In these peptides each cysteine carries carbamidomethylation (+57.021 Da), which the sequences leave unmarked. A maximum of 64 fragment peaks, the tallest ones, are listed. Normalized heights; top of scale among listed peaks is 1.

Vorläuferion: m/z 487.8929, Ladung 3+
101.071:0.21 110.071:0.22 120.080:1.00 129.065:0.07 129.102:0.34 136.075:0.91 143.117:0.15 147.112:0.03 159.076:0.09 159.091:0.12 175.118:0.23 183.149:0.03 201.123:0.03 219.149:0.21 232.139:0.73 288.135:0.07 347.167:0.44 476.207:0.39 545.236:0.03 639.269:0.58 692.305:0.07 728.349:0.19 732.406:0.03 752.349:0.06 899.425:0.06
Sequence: GAGTFEFLYEDGR [very high]
Calculated monoisotopic mass: 1460.6572 Da
Intensity explained: 78%
Bonds covered: 8 of 12
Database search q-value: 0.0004
Order taken from the database: G1-A2, G3-E6
Ions assigned: 175.118 y1; 232.139 y2; 347.167 y3; 476.207 y4; 639.269 y5; 752.349 y6; 899.425 y7; 129.065 b2; 545.236 b6-H2O; 692.305 b7-H2O; 101.071 a2; 159.076 internal GT; 120.080 immonium F; 136.075 immonium Y

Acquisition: In terms of species, the sample is from Pseudomonas putida KT2440. The peptides come from proteins digested with trypsin. Instrument for these spectra: LTQ Orbitrap XL.